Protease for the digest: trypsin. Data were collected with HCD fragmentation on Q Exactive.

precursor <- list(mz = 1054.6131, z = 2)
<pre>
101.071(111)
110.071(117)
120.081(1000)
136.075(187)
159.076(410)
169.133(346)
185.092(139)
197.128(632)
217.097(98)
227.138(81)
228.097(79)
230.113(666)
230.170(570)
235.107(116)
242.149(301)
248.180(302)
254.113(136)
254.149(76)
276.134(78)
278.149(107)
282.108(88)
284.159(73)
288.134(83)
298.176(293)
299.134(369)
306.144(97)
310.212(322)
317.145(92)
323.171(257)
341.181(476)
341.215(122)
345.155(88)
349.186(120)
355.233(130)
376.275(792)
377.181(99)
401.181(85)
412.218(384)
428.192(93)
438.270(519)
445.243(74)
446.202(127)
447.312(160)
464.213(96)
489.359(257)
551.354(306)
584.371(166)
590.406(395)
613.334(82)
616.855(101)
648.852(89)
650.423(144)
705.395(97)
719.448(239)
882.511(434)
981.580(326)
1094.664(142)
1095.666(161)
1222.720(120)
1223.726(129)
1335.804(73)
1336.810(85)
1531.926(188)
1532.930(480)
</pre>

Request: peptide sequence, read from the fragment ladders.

The 2+ precursor at m/z 1054.6131 corresponds to a neutral mass of 2107.212 Da.

y series, read from the C-terminus, starting from water plus a proton (19.018):
y1 376.275: +357.257 = K(+229.16)
y2 489.359: +113.084 = L/I
y3 590.406: +101.047 = T
y4 719.448: +129.042 = E
y5 882.511: +163.063 = Y
y6 981.580: +99.069 = V
y7 1094.664: +113.084 = L/I
y8 1222.720: +128.056 = Q
y9 1335.804: +113.084 = L/I
y11 1531.926: +196.122 = a gap, perhaps P + V
End of the y ladder to MH+: 576.29 = a gap (residues unknown)

The b series is read from the N-terminus and starts from a proton (1.007):
b2 159.076: +158.069 = a gap, perhaps A + S, or G + T
b3 230.113: +71.037 = A
b4 377.181: +147.068 = F
b5 464.213: +87.032 = S

Across the two ladders, b 464.213 to the complement of y 1531.926: 113.09 = L/I

Partial sequence: (158.069 Da)AFSL(196.122 Da)LQLVYETLK(tmt). Mass does not tell L from I, so L stands for either.

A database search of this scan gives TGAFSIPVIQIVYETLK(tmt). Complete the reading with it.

TG accounts for the 158.069 gap (calc. 158.069).
PV accounts for the 196.122 gap (calc. 196.121).
Its calculated mass is 2107.213 Da, and the precursor gives 2107.212.

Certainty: firm
Labelled peaks: 376.275 = y1 | 489.359 = y2 | 590.406 = y3 | 719.448 = y4 | 882.511 = y5 | 981.580 = y6 | 1094.664 = y7 | 1222.720 = y8 | 1335.804 = y9 | 1531.926 = y11 | 159.076 = b2 | 230.113 = b3 | 377.181 = b4 | 464.213 = b5 | 446.202 = b5-18 | 349.186 = a4 | 276.134 = internal-GAF | 288.134 = internal-AFS-18 | 298.176 = internal-SIP | 306.144 = internal-AFS | 310.212 = internal-IPV | 341.215 = internal-VIQ | 355.233 = internal-IQI | 438.270 = internal-PVIQ | 445.243 = internal-FSIP | 551.354 = internal-PVIQI | 650.423 = internal-PVIQIV | 101.071 = Q immonium | 120.081 = F immonium | 136.075 = Y immonium | 230.170 = whole tag | 1095.666 = y7 M+1 | 1223.726 = y8 M+1 | 1336.810 = y9 M+1